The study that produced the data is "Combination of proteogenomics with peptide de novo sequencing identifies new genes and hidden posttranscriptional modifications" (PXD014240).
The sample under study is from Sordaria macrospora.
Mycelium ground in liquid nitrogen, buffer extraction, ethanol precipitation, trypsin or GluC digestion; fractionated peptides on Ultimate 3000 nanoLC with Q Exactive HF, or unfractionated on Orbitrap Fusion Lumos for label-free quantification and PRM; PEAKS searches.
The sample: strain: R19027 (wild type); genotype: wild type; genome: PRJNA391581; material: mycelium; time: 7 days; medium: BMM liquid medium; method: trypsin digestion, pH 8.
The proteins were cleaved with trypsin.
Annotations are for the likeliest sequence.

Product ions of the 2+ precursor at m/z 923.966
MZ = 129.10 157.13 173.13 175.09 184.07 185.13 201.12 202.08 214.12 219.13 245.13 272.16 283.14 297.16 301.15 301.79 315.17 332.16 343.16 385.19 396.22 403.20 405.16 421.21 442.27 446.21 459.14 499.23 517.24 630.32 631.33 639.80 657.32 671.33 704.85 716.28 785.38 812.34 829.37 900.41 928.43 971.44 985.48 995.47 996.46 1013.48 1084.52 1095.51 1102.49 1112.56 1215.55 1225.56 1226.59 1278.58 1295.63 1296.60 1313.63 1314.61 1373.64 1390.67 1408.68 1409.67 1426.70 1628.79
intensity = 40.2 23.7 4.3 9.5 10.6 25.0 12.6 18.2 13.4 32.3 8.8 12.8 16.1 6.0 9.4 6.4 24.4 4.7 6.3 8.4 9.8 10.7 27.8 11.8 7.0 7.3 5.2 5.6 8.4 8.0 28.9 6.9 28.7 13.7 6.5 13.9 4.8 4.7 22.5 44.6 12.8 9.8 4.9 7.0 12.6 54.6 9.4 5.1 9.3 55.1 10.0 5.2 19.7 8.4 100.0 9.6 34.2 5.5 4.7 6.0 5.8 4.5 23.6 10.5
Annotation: 219.13 y2+, 421.21 y4+, 185.13 b2+, 442.27 b4+, 671.33 b6+, 785.38 b7+, 900.41 b8+, 1013.48 b9+, 1112.56 b10+, 1226.59 b11+, 1313.63 b12+, 657.32 b12++, 1426.70 b13+, 1628.79 b15+, 201.12 y2-H2O+, 272.16 y3-H2O+, 403.20 y4-H2O+, 995.47 b9-H2O+, 996.46 b9-NH3+, 1095.51 b10-NH3+, 1295.63 b12-H2O+, 1296.60 b12-NH3+, 1408.68 b13-H2O+, 1409.67 b13-NH3+, 704.85 b13-H2O++, 157.13 a2+, 184.07 internal-NS-H2O, 202.08 internal-NS, 214.12 internal-VN, 245.13 internal-IM, 283.14 internal-VNS-H2O, 297.16 internal-NSI-H2O, 301.15 internal-VNS, 315.17 internal-NSI, 332.16 internal-SIM, 343.16 internal-NDI, 446.21 internal-NSIM
Candidate: ALKENDNDIVNSIMALS
Est. probability: 0.99
Chemical formula: C77H131N21O29S | Monoisotopic mass: 1845.9142 Da | Intensity explained: 70% | Bonds covered: 11 of 16 | Protein: Nascent polypeptide-associated complex subunit alpha (SMACR_01320, A0A8S8ZSP6) | Observed mass: 1845.917 Da | Cleavage: one end was not made by the enzyme